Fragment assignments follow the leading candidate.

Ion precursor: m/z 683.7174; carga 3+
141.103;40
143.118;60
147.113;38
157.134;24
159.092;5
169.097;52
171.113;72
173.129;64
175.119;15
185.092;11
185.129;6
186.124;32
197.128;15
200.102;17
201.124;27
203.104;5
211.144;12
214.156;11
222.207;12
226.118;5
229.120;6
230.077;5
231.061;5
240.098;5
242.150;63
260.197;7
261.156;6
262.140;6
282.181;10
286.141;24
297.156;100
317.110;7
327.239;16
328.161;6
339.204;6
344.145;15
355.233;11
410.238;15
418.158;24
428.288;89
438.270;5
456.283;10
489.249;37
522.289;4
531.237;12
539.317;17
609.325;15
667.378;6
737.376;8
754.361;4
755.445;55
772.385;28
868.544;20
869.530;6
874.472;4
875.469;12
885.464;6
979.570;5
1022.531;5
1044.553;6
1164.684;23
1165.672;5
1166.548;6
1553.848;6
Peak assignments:
y1	147.113
y2	260.197
y4	428.288
y7	755.445
y11	1164.684
b2	171.113
b3	242.150
b4	355.233
b5	456.283
b8	772.385
b9	885.464
y5-NH3	539.317
y6-NH3	667.378
b5-H2O	438.270
a2	143.118
a3	214.156
a4	327.239
internal PA-CO	141.103
internal AI-CO	157.134
internal PA	169.097
internal AI	185.129
internal AQ	200.102
internal DI-CO	201.124
internal IP	211.144
internal QP	226.118
internal DI	229.120
internal ND	230.077
internal IPA	282.181
internal PAQ	297.156
internal SND	317.110
internal AQQ	328.161
internal IPAQ	410.238
internal TSND	418.158
Best hit: VAAITSNDIPAQIAQQPAIK, probability 99%
Share of listed intensity explained: 70%; Backbone bonds with an ion: 10 of 19; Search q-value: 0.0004; Species: Sordaria macrospora; Neutral mass: 2048.130 Da; Residues the ladder does not order: V1-A2, S6-D8, P10-I13, A14-Q16, P17-A18

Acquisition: The sample is from Sordaria macrospora. The digesting enzyme was trypsin. Spectrometer: Q Exactive HF. Where isotope peaks gave a fragment's charge, it was converted to its singly charged m/z.